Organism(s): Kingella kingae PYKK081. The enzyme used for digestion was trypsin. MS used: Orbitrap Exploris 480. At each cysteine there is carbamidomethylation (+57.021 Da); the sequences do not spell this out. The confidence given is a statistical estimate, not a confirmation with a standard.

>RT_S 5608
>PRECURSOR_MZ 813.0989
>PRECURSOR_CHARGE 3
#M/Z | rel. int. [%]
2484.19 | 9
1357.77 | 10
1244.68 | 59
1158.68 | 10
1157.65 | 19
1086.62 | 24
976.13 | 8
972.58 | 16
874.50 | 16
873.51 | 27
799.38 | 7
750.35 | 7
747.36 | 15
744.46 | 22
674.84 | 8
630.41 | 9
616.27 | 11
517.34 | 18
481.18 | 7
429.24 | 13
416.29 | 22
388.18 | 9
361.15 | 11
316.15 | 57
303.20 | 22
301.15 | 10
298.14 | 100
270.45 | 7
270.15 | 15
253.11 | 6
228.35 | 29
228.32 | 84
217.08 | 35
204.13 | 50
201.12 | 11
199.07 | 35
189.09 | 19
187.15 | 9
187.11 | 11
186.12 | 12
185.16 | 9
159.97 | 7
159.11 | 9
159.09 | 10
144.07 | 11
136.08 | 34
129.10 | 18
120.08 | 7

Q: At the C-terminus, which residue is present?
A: It is lysine (K).

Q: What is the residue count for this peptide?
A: 23 residues in total.

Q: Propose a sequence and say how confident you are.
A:
- DTVISSVNYTLSANVENLTLVGK | 99%

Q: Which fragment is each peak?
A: 129.10 = y1-H2O, 136.08 = imm Y, 186.12 = y2-H2O, 187.11 = y2-NH3, 189.09 = a2, 199.07 = b2-H2O, 201.12 = internal TV, 204.13 = y2, 217.08 = b2, 298.14 = b3-H2O, 301.15 = internal SVN, 303.20 = y3, 316.15 = b3, 388.18 = internal SSVN, 416.29 = y4, 429.24 = b4, 517.34 = y5, 630.41 = y6, 744.46 = y7, 799.38 = b8-NH3, 873.51 = y8, 972.58 = y9, 1086.62 = y10, 1157.65 = y11, 1244.68 = y12, 1357.77 = y13